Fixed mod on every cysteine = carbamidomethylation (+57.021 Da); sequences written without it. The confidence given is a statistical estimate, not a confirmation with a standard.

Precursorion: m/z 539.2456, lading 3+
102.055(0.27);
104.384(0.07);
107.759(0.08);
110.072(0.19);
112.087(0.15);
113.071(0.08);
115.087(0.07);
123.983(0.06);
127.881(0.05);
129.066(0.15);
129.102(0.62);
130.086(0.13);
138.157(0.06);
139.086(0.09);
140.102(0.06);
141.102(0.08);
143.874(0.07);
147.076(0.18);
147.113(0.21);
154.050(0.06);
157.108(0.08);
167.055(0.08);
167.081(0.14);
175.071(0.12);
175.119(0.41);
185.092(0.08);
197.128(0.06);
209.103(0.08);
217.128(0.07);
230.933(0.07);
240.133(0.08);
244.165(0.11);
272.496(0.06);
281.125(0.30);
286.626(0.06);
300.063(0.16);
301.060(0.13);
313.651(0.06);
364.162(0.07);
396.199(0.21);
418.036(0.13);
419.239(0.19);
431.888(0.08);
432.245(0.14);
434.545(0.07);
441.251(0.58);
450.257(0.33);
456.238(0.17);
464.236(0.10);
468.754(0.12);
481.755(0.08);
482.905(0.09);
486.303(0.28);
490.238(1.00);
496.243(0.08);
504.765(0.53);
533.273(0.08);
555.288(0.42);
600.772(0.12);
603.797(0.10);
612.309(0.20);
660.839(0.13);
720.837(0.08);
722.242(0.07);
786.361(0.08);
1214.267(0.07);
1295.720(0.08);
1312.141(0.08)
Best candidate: AGS[+79.9663]PNTPPPREQER
Estimated confidence: 99%
Calculated monoisotopic mass: 1614.7151 Da
Precursor mass error: -0.1 ppm
Backbone bonds with an ion: 7 of 13
Protein match: S-adenosylmethionine sensor upstream of mTORC1 (SAMTOR, Q1RMZ1)
Residues the ladder does not order: A1-G2, P8-E13
Annotated peaks: 175.12 -> y1, 456.24 -> y7++, 504.77 -> y8++, 555.29 -> y9++, 612.31 -> y10++, 660.84 -> y11++, 129.07 -> b2, 157.11 -> y1-H2O, 603.80 -> y10-NH3++, 102.06 -> E immonium, 112.09 -> R-NH3 immonium

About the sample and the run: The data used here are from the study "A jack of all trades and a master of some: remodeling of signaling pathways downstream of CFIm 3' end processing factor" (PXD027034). Taxon: Homo sapiens. Experimental condition: material: cultured cells (cell line). Data were collected on Q Exactive HF.